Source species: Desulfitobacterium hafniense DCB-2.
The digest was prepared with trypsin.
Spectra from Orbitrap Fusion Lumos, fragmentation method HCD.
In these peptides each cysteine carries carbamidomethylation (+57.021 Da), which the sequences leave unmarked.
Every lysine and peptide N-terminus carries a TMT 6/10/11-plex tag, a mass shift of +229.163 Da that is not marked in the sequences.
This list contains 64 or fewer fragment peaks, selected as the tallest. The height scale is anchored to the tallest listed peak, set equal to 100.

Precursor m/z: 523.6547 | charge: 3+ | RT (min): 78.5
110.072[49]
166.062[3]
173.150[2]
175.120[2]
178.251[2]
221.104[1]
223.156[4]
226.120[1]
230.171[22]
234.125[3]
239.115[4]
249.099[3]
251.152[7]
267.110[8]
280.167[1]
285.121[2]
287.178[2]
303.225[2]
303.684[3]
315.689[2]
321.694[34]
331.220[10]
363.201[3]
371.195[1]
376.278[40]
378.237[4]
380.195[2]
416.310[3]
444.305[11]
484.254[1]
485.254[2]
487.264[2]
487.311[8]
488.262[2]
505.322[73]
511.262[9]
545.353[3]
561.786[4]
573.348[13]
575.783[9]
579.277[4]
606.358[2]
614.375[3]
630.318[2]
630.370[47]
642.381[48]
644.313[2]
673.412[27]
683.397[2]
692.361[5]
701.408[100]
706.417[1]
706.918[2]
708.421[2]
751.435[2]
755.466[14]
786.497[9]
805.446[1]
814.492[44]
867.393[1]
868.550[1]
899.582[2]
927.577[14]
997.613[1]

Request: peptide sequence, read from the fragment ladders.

In neutral form, the 3+ precursor at m/z 523.6547 has a mass of 1567.942 Da.

y-ion series, C-terminus onward, starting at 19.018 (water plus a proton):
y1 376.278: +357.260 = K(+229.16)
y2 505.322: +129.044 = E
y3 642.381: +137.059 = H
y4 755.466: +113.085 = L/I
y5 868.550: +113.084 = L/I
The last y ion falls 700.40 short of MH+, which corresponds to a gap (residues unknown)

Here is the b series, read from the N-terminus and starting from a proton (1.007):
b1 331.220: +330.213 = T with the terminal +229.16
b2 444.305: +113.085 = L/I
b3 573.348: +129.043 = E
b4 630.370: +57.022 = G
b5 701.408: +71.038 = A
b6 814.492: +113.084 = L/I
b7 927.577: +113.085 = L/I
How far from the last b ion to MH+ minus water? 623.36 = a gap (residues unknown)

Calculated mass 1567.934 Da; matched peptide TIEGAILHEK. The masses do not tell L from I, so that choice is not read from the ladders.

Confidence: near certain
Identified fragments:
110.072: immonium H
223.156: int(LH-CO)
230.171: tag ion
239.115: int(HE-CO)
249.099: int(HE-H2O)
251.152: int(LH)
267.110: int(HE)
303.225: a_1
321.694: y_3^2
331.220: b_1
371.195: int(IEGA)
376.278: y_1
378.237: y_4^2
380.195: int(LHE)
416.310: a_2
444.305: b_2
487.311: y_2-H2O
505.322: y_2
545.353: a_3
573.348: b_3
630.370: b_4
642.381: y_3
673.412: a_5
683.397: b_5-H2O
701.408: b_5
755.466: y_4
786.497: a_6
814.492: b_6
868.550: y_5
899.582: a_7
927.577: b_7